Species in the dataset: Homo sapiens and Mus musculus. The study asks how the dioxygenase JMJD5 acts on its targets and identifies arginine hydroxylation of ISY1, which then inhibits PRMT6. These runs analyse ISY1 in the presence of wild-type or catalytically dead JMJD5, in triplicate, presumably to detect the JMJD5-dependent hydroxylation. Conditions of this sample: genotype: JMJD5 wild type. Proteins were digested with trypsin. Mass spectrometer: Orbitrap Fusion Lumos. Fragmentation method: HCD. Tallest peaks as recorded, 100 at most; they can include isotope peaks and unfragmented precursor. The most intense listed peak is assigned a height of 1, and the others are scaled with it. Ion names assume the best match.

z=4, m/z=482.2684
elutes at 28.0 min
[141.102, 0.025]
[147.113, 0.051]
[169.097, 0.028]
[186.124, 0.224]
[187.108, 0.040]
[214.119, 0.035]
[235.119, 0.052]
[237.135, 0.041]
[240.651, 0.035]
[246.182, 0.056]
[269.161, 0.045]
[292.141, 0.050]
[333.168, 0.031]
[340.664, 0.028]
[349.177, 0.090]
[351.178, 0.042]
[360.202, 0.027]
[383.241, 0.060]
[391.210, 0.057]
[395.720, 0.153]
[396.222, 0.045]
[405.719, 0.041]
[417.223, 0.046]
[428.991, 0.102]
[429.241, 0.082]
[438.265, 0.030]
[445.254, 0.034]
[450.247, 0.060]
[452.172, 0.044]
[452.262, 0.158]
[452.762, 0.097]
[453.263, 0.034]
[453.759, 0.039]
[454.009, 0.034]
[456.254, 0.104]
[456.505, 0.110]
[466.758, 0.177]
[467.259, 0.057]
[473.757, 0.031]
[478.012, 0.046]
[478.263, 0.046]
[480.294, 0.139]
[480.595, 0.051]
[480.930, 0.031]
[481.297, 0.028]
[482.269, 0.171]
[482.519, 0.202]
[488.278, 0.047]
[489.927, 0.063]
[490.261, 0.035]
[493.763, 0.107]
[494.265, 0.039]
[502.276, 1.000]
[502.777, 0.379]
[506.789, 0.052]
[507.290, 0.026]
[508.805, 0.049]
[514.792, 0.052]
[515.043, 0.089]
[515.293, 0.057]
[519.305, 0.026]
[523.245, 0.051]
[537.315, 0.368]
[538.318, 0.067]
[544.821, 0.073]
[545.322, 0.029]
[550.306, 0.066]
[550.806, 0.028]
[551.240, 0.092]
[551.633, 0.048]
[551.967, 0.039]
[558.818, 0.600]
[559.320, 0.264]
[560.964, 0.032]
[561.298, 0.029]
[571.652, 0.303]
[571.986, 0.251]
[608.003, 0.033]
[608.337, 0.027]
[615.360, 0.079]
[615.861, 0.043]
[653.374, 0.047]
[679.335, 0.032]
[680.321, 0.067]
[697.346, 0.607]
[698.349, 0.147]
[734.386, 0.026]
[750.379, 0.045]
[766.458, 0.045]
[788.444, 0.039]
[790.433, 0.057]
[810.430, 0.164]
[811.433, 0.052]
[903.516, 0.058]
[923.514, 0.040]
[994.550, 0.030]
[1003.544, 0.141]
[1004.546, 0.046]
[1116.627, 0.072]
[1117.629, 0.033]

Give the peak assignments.
147.11 [y1], 186.12 [a2], 214.12 [b2], 235.12 [internal PH], 237.14 [internal VH], 240.65 [y4++], 246.18 [y2], 269.16 [y5++], 292.14 [internal GPH], 333.17 [b3-H2O], 340.66 [y6-NH3++], 349.18 [y6++], 351.18 [b3], 383.24 [y3], 391.21 [internal GPHV], 405.72 [y7++], 417.22 [b7++], 428.99 [y15++++], 429.24 [y15++++ isotope], 452.17 [internal C(cam)GPH], 453.76 [y16++++], 454.01 [y16++++ isotope], 466.76 [b8++], 467.26 [b8++ isotope], 478.01 [parent-NH3++++], 478.26 [parent-NH3++++ isotope], 480.29 [y4], 481.30 [y4 isotope], 482.27 [parent++++], 482.52 [parent++++ isotope], 493.76 [b9-NH3++], 494.27 [b9-NH3++ isotope], 502.28 [b9++], 502.78 [b9++ isotope], 537.32 [y5], 538.32 [y5 isotope], 550.31 [b10-NH3++], 550.81 [b10-NH3++ isotope], 558.82 [b10++], 559.32 [b10++ isotope], 560.96 [b15+++], 561.30 [b15+++ isotope], 571.65 [y15+++], 571.99 [y15+++ isotope], 615.36 [b11++], 615.86 [b11++ isotope], 680.32 [y6-NH3], 697.35 [y6], 698.35 [y6 isotope], 788.44 [y14++], 810.43 [y7], 811.43 [y7 isotope], 923.51 [y8], 994.55 [y9], 1003.54 [b9], 1004.55 [b9 isotope], 1116.63 [b10], 1117.63 [b10 isotope]

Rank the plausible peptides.
NVHQRPTVALLC(cam)GPHVK
Confidence: 99%
Other possibilities: none in contention